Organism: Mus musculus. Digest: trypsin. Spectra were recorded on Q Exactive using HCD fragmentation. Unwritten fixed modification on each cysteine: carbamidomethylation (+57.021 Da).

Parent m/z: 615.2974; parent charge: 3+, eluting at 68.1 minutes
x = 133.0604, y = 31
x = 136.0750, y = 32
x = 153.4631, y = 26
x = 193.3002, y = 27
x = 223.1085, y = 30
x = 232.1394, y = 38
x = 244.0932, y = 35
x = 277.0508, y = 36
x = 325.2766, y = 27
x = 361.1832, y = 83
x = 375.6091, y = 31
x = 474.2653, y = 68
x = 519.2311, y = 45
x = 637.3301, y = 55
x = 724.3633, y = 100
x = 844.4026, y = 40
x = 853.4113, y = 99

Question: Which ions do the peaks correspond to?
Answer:
| m/z | ion |
|---|---|
| 232.1394 | y2 |
| 361.1832 | y3 |
| 474.2653 | y4 |
| 637.3301 | y5 |
| 724.3633 | y6 |
| 853.4113 | y7 |
| 244.0932 | b2 |
| 844.4026 | b7 |
| 136.0750 | immonium Y |

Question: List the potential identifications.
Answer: DQTEKELFESYIEGR, probability 99%